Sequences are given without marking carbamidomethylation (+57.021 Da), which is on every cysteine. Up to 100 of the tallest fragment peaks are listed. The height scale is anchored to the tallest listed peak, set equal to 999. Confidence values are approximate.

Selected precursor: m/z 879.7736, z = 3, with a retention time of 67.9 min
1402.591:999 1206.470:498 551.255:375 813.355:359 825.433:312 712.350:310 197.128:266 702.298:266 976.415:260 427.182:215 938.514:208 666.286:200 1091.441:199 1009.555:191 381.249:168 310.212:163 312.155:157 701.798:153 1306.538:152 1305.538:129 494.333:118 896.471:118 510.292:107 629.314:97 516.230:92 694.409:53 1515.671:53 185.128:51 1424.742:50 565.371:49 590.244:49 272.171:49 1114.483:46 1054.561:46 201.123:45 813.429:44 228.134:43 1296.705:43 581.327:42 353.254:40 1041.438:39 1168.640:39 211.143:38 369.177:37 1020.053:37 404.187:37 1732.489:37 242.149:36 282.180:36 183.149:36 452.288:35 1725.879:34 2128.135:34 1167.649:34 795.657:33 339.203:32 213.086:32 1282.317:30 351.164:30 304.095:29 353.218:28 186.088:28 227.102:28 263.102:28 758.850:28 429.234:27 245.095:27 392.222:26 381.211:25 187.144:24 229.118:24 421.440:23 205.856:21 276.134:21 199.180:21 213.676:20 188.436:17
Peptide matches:
1. ALPVLAESDLIIPVDDYFDFNDR: 0.99
Mass error: -0.8 ppm
Bonds covered: 18 of 22
Taxon: Acetivibrio thermocellus
Measured neutral mass: 2636.299 Da
Order not fixed by the main ion series: A1-L2, S8-D9, N21-R23
Peak annotations:
| m/z | ion |
|---|---|
| 404.19 | y3 |
| 551.26 | y4 |
| 276.13 | y4(2+) |
| 666.29 | y5 |
| 813.36 | y6 |
| 976.42 | y7 |
| 1091.44 | y8 |
| 1206.47 | y9 |
| 1305.54 | y10 |
| 1402.59 | y11 |
| 701.80 | y11(2+) |
| 1515.67 | y12 |
| 185.13 | b2 |
| 282.18 | b3 |
| 381.25 | b4 |
| 494.33 | b5 |
| 565.37 | b6 |
| 694.41 | b7 |
| 896.47 | b9 |
| 1009.56 | b10 |
| 353.25 | a4 |
| 183.15 | int LP-28 |
| 197.13 | int PV |
| 201.12 | int DL-28 |
| 211.14 | int LP |
| 229.12 | int DL |
| 263.10 | int FD |
| 310.21 | int LPV |
| 312.16 | int PVD |
| 427.18 | int PVDD |
| 429.23 | int SDLI |
| 510.29 | int PVLAE |
| 590.24 | int PVDDY |
| 1306.54 | y10+i |

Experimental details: Sample conditions: organism: SEM1b microbial consortium (Ruminiclostridium thermocellum, Coprothermobacter proteolyticus, Methanothermobacter thermautotrophicus and others); material: cells from culture; medium: spruce cellulose medium; time: 13 h. Digestion enzyme: trypsin. Instrument and fragmentation method: Q Exactive, HCD.